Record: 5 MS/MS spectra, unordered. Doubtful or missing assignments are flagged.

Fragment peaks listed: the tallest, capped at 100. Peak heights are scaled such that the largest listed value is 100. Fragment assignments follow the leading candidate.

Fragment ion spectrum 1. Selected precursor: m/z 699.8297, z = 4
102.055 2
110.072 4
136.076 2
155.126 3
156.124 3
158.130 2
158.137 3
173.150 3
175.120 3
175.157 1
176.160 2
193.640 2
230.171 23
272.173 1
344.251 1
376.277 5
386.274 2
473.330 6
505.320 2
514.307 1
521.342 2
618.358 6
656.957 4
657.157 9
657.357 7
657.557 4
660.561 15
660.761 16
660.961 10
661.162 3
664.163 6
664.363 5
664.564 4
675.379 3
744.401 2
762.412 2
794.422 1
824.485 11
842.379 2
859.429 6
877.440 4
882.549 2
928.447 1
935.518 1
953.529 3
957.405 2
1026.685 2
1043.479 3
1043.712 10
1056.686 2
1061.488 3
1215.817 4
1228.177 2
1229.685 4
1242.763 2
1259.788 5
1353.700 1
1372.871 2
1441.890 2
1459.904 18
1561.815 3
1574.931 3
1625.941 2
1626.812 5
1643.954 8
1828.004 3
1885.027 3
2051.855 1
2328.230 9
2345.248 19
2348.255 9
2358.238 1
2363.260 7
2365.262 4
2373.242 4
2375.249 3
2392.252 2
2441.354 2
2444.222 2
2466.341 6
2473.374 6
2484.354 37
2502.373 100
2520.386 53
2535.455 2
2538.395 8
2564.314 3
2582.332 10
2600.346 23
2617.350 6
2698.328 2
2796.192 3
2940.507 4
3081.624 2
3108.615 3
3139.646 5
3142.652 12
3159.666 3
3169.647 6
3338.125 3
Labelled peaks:
m/z 376.277: y1 +K[+229.1629]
m/z 473.330: y2 +P
m/z 1043.712: y5 +GK[+229.1629]R
m/z 1259.788: y7 +SE
m/z 1372.871: y8 +I
m/z 1459.904: y9 +S
m/z 1574.931: y10 +D
m/z 386.274: b1 +[+229.1629]-R
m/z 193.640: b1^2
m/z 1026.685: y5-NH3
m/z 1242.763: y7-NH3
m/z 1441.890: y9-H2O
m/z 1643.954: y11-H3PO4
m/z 618.358: b3-H3PO4
m/z 675.379: b4-H3PO4
m/z 842.379: b5-H3PO4
m/z 957.405: b6-H3PO4
m/z 521.342: a2
m/z 102.055: Imm-E
m/z 136.076: Imm-Y
m/z 230.171: cleaved tag
Peptide call: [+229.1629]-RYS[+79.9663]GS[+79.9663]DS[+79.9663]DSISEGK[+229.1629]RPK[+229.1629] - medium, 75%; alternatively [+229.1629]-RYS[+79.9663]GSDS[+79.9663]DS[+79.9663]ISEGK[+229.1629]RPK[+229.1629] - very low, 10%; alternatively something unlisted - very low, 15%
The fragments leave the site open.

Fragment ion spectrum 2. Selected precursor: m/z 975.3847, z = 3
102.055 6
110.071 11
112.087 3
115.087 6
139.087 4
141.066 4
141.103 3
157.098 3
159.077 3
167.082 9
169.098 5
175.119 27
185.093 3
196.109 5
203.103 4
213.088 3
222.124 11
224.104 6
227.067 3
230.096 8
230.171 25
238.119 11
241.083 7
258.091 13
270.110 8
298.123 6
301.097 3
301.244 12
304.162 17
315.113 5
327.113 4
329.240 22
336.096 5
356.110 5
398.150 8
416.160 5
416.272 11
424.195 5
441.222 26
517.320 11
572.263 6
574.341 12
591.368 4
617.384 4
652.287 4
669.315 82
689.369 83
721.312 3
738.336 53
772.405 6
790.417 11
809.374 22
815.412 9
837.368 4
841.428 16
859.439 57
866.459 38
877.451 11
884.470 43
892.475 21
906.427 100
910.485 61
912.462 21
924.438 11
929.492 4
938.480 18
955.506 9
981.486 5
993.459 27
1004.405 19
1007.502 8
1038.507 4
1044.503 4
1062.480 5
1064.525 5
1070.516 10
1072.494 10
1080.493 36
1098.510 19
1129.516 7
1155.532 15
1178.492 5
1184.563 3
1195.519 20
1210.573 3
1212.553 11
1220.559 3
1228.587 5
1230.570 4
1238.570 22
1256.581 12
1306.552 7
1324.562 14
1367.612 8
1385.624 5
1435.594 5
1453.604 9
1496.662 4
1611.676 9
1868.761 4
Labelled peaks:
m/z 175.119: y1 +R
m/z 304.162: y2 +E
m/z 441.222: y3 +H
m/z 572.263: y4 +M
m/z 669.315: y5 +P
m/z 1004.405: y8 +PAS[+79.9663]
m/z 329.240: b1 +[+229.1629]-V
m/z 416.272: b2 +S
m/z 517.320: b3 +T
m/z 574.341: b4 +G
m/z 689.369: b5 +D
m/z 790.417: b6 +T
m/z 424.195: y3-NH3
m/z 652.287: y5-NH3
m/z 738.336: y6-H3PO4
m/z 809.374: y7-H3PO4
m/z 906.427: y8-H3PO4
m/z 993.459: y9-H3PO4
m/z 1080.493: y10-H3PO4
m/z 1195.519: y11-H3PO4
m/z 1324.562: y12-H3PO4
m/z 1453.604: y13-H3PO4
m/z 1611.676: y15-H3PO4
m/z 1868.761: y17-H3PO4
m/z 772.405: b6-H2O
m/z 859.439: b7-H3PO4
m/z 301.244: a1
m/z 141.066: TG-H2O internal
m/z 141.103: PA-CO internal
m/z 157.098: SP-CO internal
m/z 159.077: TG internal
m/z 167.082: SP-H2O internal
m/z 169.098: PA internal
m/z 185.093: SP internal
m/z 230.096: PC[+57.0215]-CO internal
m/z 258.091: PC[+57.0215] internal
m/z 315.113: PC[+57.0215]G internal
m/z 336.096: PAS[+79.9663] internal
m/z 398.150: MHE internal
m/z 416.160: PC[+57.0215]GT internal
m/z 102.055: Imm-E
m/z 110.071: Imm-H
m/z 112.087: Imm-R-NH3
m/z 230.171: cleaved tag
Peptide call: [+229.1629]-VSTGDTS[+79.9663]PC[+57.0215]GTEEDSSPAS[+79.9663]PMHER selected as M+1 - high, 98%

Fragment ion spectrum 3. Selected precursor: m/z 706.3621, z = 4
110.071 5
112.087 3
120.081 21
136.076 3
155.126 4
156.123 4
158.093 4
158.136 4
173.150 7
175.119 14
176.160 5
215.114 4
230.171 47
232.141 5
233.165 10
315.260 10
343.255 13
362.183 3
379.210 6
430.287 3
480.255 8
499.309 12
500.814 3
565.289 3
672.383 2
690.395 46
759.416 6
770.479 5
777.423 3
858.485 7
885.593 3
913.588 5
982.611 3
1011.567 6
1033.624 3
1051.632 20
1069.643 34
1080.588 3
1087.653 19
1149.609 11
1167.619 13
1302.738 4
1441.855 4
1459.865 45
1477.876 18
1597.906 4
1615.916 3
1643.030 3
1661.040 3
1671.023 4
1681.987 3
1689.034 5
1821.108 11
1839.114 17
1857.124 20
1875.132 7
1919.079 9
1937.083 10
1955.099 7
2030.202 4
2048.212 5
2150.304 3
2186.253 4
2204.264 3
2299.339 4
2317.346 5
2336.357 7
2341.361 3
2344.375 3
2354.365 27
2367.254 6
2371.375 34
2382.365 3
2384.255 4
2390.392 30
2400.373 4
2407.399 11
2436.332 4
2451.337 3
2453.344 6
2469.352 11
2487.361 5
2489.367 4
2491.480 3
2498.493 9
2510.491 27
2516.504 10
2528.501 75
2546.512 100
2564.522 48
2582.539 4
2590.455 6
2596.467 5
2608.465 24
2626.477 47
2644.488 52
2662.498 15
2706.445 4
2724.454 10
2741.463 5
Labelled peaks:
m/z 175.119: y1 +R
m/z 232.141: y2 +G
m/z 379.210: y3 +F
m/z 480.255: y4 +T
m/z 690.395: y6 +PL
m/z 343.255: b1 +[+229.1629]-I
m/z 430.287: b2 +S
m/z 1011.567: b5 +S[+79.9663]GK[+229.1629]
m/z 158.093: y1-NH3
m/z 215.114: y2-NH3
m/z 362.183: y3-NH3
m/z 672.383: y6-H2O
m/z 759.416: y7-H3PO4
m/z 858.485: y8-H3PO4
m/z 1459.865: y11-H3PO4
m/z 499.309: b3-H3PO4
m/z 913.588: b5-H3PO4
m/z 1080.588: b6-H2O
m/z 500.814: b6-H3PO4^2
m/z 1167.619: b7-H3PO4
m/z 315.260: a1
m/z 112.087: Imm-R-NH3
m/z 120.081: Imm-F
m/z 230.171: cleaved tag
Peptide call: [+229.1629]-ISS[+79.9663]GK[+229.1629]SS[+79.9663]PFK[+229.1629]VS[+79.9663]PLTFGR - fairly high, 90%

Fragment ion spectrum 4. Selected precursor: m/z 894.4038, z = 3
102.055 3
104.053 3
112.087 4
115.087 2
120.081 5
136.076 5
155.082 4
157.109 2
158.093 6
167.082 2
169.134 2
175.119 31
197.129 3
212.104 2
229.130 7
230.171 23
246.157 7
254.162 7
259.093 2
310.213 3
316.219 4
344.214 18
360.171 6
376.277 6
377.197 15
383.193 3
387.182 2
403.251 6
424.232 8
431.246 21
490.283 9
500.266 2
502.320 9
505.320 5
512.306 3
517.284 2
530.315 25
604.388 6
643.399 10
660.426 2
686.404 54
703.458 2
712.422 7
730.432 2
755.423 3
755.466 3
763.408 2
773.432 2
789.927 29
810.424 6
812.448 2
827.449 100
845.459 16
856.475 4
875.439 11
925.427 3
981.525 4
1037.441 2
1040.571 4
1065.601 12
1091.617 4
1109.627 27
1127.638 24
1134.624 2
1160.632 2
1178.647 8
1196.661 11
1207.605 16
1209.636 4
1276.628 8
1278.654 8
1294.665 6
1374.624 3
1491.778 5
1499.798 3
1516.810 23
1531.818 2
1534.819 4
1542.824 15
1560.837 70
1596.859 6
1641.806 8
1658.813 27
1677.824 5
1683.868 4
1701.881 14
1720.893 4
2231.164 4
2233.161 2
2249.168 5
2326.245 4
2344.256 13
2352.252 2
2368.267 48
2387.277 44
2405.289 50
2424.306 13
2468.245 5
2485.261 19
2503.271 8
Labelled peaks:
m/z 175.119: y1 +R
m/z 246.157: y2 +A
m/z 377.197: y3 +M
m/z 490.283: y4 +I
m/z 686.404: y6 +PV
m/z 1207.605: y10
m/z 344.214: b1 +[+229.1629]-N
m/z 431.246: b2 +S
m/z 530.315: b3 +V
m/z 643.399: b4 +L
m/z 925.427: b6 +S[+79.9663]D
m/z 157.109: y1-H2O
m/z 158.093: y1-NH3
m/z 229.130: y2-NH3
m/z 360.171: y3-NH3
m/z 755.423: y7-H3PO4
m/z 856.475: y8-H3PO4
m/z 1109.627: y10-H3PO4
m/z 1276.628: y11-H3PO4
m/z 1658.813: y15-H3PO4
m/z 512.306: b3-H2O
m/z 712.422: b5-H3PO4
m/z 827.449: b6-H3PO4
m/z 981.525: b8-H3PO4
m/z 1209.636: b10-H3PO4
m/z 316.219: a1
m/z 403.251: a2
m/z 502.320: a3
m/z 155.082: PG internal
m/z 169.134: PV-CO internal
m/z 197.129: PV internal
m/z 254.162: PR internal
m/z 310.213: PVI internal
m/z 383.193: DPGL internal
m/z 104.053: Imm-M
m/z 112.087: Imm-R-NH3
m/z 230.171: cleaved tag
Peptide call: [+229.1629]-NSVLS[+79.9663]DPGLDS[+79.9663]PRTS[+79.9663]PVIMAR - low, 60%; alternatively [+229.1629]-NSVLS[+79.9663]DPGLDS[+79.9663]PRT[+79.9663]SPVIMAR - very low, 30%
The fragments leave the site open.

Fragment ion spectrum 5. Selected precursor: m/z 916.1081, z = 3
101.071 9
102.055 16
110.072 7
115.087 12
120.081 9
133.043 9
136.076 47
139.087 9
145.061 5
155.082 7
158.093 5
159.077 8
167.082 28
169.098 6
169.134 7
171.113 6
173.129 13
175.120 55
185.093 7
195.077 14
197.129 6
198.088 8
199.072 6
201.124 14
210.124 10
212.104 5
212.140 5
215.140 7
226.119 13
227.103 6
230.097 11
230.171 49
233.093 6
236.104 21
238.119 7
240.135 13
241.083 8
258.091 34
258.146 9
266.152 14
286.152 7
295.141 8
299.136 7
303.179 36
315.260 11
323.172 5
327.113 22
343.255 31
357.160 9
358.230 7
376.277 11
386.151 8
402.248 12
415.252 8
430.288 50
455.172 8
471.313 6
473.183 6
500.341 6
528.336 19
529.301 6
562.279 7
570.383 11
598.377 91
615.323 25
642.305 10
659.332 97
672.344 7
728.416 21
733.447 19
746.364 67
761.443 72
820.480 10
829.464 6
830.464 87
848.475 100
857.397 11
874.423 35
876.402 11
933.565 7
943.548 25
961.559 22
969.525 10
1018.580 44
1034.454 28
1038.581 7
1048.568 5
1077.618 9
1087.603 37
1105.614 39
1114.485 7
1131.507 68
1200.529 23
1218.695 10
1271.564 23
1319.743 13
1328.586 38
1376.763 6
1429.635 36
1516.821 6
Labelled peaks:
m/z 175.120: y1 +R
m/z 303.179: y2 +Q
m/z 402.248: y3 +V
m/z 562.279: y4 +C[+57.0215]
m/z 659.332: y5 +P
m/z 746.364: y6 +S
m/z 874.423: y7 +Q
m/z 1034.454: y8 +C[+57.0215]
m/z 1131.507: y9 +P
m/z 343.255: b1 +[+229.1629]-L
m/z 430.288: b2 +S
m/z 598.377: b4 +PA
m/z 761.443: b5 +Y
m/z 848.475: b6 +S
m/z 961.559: b7 +L
m/z 1018.580: b8 +G
m/z 1105.614: b9 +S
m/z 1218.695: b10 +L
m/z 1319.743: b11 +T
m/z 1376.763: b12 +G
m/z 158.093: y1-NH3
m/z 286.152: y2-NH3
m/z 642.305: y5-NH3
m/z 857.397: y7-NH3
m/z 1114.485: y9-NH3
m/z 1200.529: y10-H3PO4
m/z 1271.564: y11-H3PO4
m/z 1328.586: y12-H3PO4
m/z 1429.635: y13-H3PO4
m/z 830.464: b6-H2O
m/z 943.548: b7-H2O
m/z 1087.603: b9-H2O
m/z 1516.821: b14-H3PO4
m/z 315.260: a1
m/z 570.383: a4
m/z 733.447: a5
m/z 820.480: a6
m/z 933.565: a7
m/z 1077.618: a9
m/z 145.061: GS internal
m/z 159.077: TG internal
m/z 167.082: SP-H2O internal
m/z 169.098: PA internal
m/z 171.113: LG internal
m/z 173.129: SL-CO internal
m/z 185.093: SP internal
m/z 197.129: LT-H2O internal
m/z 201.124: SL internal
m/z 215.140: LT internal
m/z 230.097: PC[+57.0215]-CO internal
m/z 240.135: SLG-H2O internal
m/z 258.091: PC[+57.0215] internal
m/z 258.146: SLG internal
m/z 357.160: PC[+57.0215]V internal
m/z 386.151: PC[+57.0215]Q internal
m/z 473.183: PC[+57.0215]QS internal
m/z 101.071: Imm-Q
m/z 133.043: Imm-C(cam)
m/z 136.076: Imm-Y
m/z 230.171: cleaved tag
Peptide call: [+229.1629]-LSPAYSLGSLTGAS[+79.9663]PC[+57.0215]QSPC[+57.0215]VQR selected as M+1 - high, 99%

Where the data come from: Derived from Homo sapiens. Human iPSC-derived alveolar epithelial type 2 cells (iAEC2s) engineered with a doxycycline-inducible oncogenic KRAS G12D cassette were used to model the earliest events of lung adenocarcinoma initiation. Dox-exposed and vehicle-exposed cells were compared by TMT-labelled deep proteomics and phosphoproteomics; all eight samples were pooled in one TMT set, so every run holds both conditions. The peptides result from digestion with trypsin. Acquisition was done on Q Exactive HF-X. Charge deconvolution was applied to those fragments whose charge was readable.